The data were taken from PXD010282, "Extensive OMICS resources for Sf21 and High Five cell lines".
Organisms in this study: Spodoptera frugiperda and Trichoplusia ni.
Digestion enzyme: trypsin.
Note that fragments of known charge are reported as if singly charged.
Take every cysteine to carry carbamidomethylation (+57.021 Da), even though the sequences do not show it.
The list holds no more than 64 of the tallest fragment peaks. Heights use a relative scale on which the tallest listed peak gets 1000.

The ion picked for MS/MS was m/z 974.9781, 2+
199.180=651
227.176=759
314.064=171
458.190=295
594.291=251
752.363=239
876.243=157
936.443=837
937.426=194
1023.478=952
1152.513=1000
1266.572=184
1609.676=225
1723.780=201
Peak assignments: y5 594.29, y7 +GT 752.36, y9 +PS 936.44, y10 +S 1023.48, y11 +E 1152.51, y15 1609.68, b2 +IL 227.18, a2 199.18, LDND internal 458.19
Call: ILLDNDIESPSGTGFENK
Certainty: fairly high, 90%
Close rivals: none
Modified residues: none | Molecular formula: C84H133N21O32 | Monoisotopic mass: 1947.9426 Da | Precursor mass error: -0.5 ppm | Backbone bonds with an ion: 7 of 17 | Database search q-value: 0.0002 | Residues whose order the peaks leave open: D4-I7, P10-S11, G12-T13, G14-K18